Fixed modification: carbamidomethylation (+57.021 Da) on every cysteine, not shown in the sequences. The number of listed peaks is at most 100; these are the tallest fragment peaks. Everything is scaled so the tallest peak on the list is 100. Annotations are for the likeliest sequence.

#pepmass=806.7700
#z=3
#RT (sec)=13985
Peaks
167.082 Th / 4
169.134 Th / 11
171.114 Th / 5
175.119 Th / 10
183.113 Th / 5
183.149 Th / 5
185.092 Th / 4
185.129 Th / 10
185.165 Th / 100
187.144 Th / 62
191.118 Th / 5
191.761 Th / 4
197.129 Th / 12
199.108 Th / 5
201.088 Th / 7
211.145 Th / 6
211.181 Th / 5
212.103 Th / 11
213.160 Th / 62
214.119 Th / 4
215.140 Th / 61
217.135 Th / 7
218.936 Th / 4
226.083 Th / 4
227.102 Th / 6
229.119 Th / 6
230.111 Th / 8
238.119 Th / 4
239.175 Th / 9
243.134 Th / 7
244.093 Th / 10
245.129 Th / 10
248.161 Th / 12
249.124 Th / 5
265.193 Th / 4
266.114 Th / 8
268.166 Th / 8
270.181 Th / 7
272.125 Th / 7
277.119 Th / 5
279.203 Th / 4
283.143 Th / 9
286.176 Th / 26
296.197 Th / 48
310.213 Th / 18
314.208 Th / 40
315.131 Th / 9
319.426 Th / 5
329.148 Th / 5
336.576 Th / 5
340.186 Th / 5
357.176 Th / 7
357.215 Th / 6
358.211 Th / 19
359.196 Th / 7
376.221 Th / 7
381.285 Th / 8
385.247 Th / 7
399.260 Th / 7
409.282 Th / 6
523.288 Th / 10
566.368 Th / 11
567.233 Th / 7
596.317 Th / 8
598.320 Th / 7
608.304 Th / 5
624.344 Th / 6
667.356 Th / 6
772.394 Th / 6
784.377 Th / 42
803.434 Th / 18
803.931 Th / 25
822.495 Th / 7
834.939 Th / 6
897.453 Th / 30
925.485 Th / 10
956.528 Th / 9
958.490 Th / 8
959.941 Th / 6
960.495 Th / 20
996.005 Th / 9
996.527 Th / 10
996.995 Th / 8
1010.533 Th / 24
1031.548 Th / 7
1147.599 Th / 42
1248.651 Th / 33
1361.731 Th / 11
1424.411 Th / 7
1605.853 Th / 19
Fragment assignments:
ion	m/z
y2 +TK	248.161
y3 +Q	376.221
y4 +F	523.288
y5 +T	624.344
y6 +C	784.377
y7 +I	897.453
y8 +L	1010.533
y9 +H	1147.599
y10 +T	1248.651
y11 +L	1361.731
y13 +PF	1605.853
y13^2	803.434
y16^2 +AEN	960.495
y17^2 +A	996.005
b2 +VL	213.160
b3 +T	314.208
y3-18	358.211
y3-17	359.196
b3-18	296.197
b4-18	409.282
a2	185.165
internal-LA	185.129
internal-LT-28	187.144
internal-LT-18	197.129
internal-AE	201.088
internal-NP	212.103
internal-LT	215.140
internal-PF-28	217.135
internal-EN-18	226.083
internal-EN	244.093
internal-PF	245.129
internal-TF	249.124
internal-TLA-18	268.166
internal-AAE	272.125
internal-TLA	286.176
internal-AEN	315.131
internal-TLAA	357.215
internal-LTLA	399.260
y13^2+i	803.931
Interpretation: VLTLAAENPFLTHLICTFQTK picked at isotope +1
Assignment confidence: 0.90
Modified residues: only the fixed ones
Formula: C111H177N27O31S
Intensity explained: 71%
Source protein: Protein kinase C delta type (PRKCD, Q05655)
Precursor neutral mass: 2417.288 Da (M+1 peak)

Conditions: Sampled organism(s): Homo sapiens. Recorded for this sample: material: colon mucosa biopsy (sigmoid); clinical group: ulcerative colitis (non-inflamed tissue); method: nanoLC C18, Q Exactive Plus, positive DDA, label-free. Proteolysis: trypsin. For these spectra the fragmentation method was HCD.